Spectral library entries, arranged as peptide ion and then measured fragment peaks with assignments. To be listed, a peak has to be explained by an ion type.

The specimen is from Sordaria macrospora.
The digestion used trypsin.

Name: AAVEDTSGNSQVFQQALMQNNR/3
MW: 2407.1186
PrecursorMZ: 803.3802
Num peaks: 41
175.119 11 y(1)
216.096 4 int. SQ
229.118 9 int. VE
242.149 14 b(3)
257.126 8 int. QQ
276.134 22 int. FQ
289.161 11 y(2)
344.145 6 int. VED
371.195 4 b(4)
387.165 7 int. GNSQ
403.204 23 y(3)
475.230 4 int. FQQA
486.223 8 b(5)
514.236 4 y(4)-NH3
531.263 56 y(4)
587.264 6 b(6)
645.276 5 y(5)-NH3
656.295 3 b(7)-H2O
662.302 100 y(5)
674.299 4 b(7)
731.312 3 b(8)
758.361 6 y(6)-NH3
775.388 90 y(6)
829.400 4 y(7)-NH3
845.356 8 b(9)
846.424 91 y(7)
932.397 3 b(10)
957.451 19 y(8)-NH3
974.480 84 y(8)
1042.439 7 b(11)-H2O
1043.429 13 b(11)-NH3
1060.440 14 b(11)
1085.504 11 y(9)-NH3
1102.546 51 y(9)
1141.496 3 b(12)-H2O
1142.492 9 b(12)-NH3
1159.534 14 b(12)
1232.579 6 y(10)-NH3
1249.607 28 y(10)
1348.673 5 y(11)
1349.665 7 y(11) isotope
Assignment confidence: firm

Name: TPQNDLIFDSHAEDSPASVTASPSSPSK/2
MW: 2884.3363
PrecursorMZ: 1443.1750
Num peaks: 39
331.197 31 y(3)
418.230 12 y(4)
455.187 11 int. PQND
556.235 16 b(5)
584.302 7 y(6)-H2O
602.314 100 y(6)
641.326 6 a(6)
651.309 7 b(6)-H2O
652.300 6 b(6)-NH3
669.319 13 b(6)
689.346 48 y(7)
754.412 6 a(7)
760.384 20 y(8)
764.395 6 b(7)-H2O
782.403 19 b(7)
861.430 48 y(9)
960.500 12 y(10)
1044.500 23 b(9)
1047.527 19 y(11)
1215.621 35 y(13)
1268.590 18 b(11)
1302.651 70 y(14)
1339.629 16 b(12)
1417.680 18 y(15)
1468.671 12 b(13)
1546.726 12 y(16)
1583.694 43 b(14)
1617.766 15 y(17)
1618.758 21 y(17) isotope
1670.716 15 b(15)
1838.824 6 b(17)
1841.845 30 y(19)
1956.877 17 y(20)
2006.907 8 b(19)-H2O
2024.927 13 b(19)
2085.934 7 y(21)-H2O
2103.942 57 y(21)
2555.156 5 b(25)
2670.225 20 y(26)-NH3
Assignment confidence: firm

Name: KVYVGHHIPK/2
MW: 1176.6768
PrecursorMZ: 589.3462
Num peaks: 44
84.081 39 Imm-K-NH3
86.097 3 Imm-L/I
101.108 8 a(1)
110.072 7 Imm-H
129.102 66 y(1)-H2O
130.087 3 y(1)-NH3
136.076 2 Imm-Y
147.113 11 y(1)
210.160 2 b(2)-H2O
211.144 3 b(2)-NH3
226.155 20 y(2)-H2O
228.170 6 b(2)
235.144 5 int. VY-CO
244.166 100 y(2)
251.151 5 int. HI
263.139 2 int. VY
275.125 2 int. HH
332.146 4 int. GHH
357.248 5 y(3)
363.240 2 a(3)
373.226 2 b(3)-H2O
391.233 3 b(3)
411.226 7 b(7)++
431.214 2 int. VGHH
445.230 11 int. GHHI
462.308 2 a(4)
467.765 2 b(8)++
475.763 6 y(8)++
490.298 4 b(4)
494.307 4 y(4)
525.300 2 y(9)++
580.338 2 parent-H2O++
667.352 2 b(6)-NH3
684.385 10 b(6)
688.387 11 y(6)
793.447 6 a(7)
803.424 4 b(7)-H2O
804.409 3 b(7)-NH3
821.440 20 b(7)
906.535 19 a(8)
916.501 6 b(8)-H2O
934.526 58 b(8)
950.523 23 y(8)
1049.576 8 y(9)
Assignment confidence: firm

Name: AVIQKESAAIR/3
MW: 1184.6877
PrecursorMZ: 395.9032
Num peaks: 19
84.081 12 Imm-K-NH3
86.097 65 Imm-L/I
101.072 3 Imm-Q
143.118 100 a(2)
171.113 23 b(2)
175.119 16 y(1)
242.150 19 int. IQ
257.161 4 int. QK
359.241 17 y(3)
387.730 7 y(7)++
442.754 23 y(8)-H2O++
443.243 9 y(8)-NH3++
451.762 4 y(8)++
499.290 4 int. IQKE
508.298 12 y(9)++
517.309 33 y(5)
628.349 4 y(6)-H2O
646.353 60 y(6)
774.449 75 y(7)
Assignment confidence: firm

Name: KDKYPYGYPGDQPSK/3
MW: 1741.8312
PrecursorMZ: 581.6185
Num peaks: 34
129.102 12 y(1)-H2O
130.086 2 y(1)-NH3
136.076 21 Imm-Y
147.113 5 y(1)
155.081 1 int. PG
226.118 3 b(2)-H2O
233.128 9 int. YP-CO
234.144 3 y(2)
244.129 4 b(2)
261.124 4 int. YP
270.108 6 int. PGD
313.187 2 y(3)-H2O
318.144 4 int. PYG
331.197 15 y(3)
398.165 14 int. PGDQ
407.190 4 int. DKY
441.249 3 y(4)-H2O
442.229 11 y(4)-NH3
459.254 5 y(4)
481.208 4 int. YPYG
517.275 5 b(4)-H2O
535.285 5 b(4)
574.284 5 y(5)
631.303 18 y(6)
710.351 3 y(7)-H2O
711.334 3 y(7)-NH3
728.358 100 y(7)
834.409 2 b(7)-H2O
852.423 6 b(7)
891.417 3 y(8)
948.436 7 y(9)
987.489 12 a(8)
998.471 4 b(8)-NH3
1015.486 9 b(8)
Assignment confidence: firm

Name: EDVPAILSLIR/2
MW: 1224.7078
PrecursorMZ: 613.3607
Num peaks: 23
86.095 14 Imm-L/I
102.055 2 a(1)
141.102 9 int. PA-CO
169.097 19 int. PA
175.118 10 y(1)
217.081 4 a(2)
227.066 13 b(2)-H2O
245.076 39 b(2)
282.181 11 int. PAI
288.201 2 y(2)
326.132 1 b(3)-H2O
344.146 4 b(3)
395.266 3 int. PAIL
423.187 4 b(4)-H2O
441.791 21 y(8)++
488.319 17 y(4)
494.223 3 b(5)-H2O
583.392 8 y(5)-H2O
601.403 31 y(5)
714.487 29 y(6)
785.525 26 y(7)
864.560 1 y(8)-H2O
882.578 100 y(8)
Assignment confidence: firm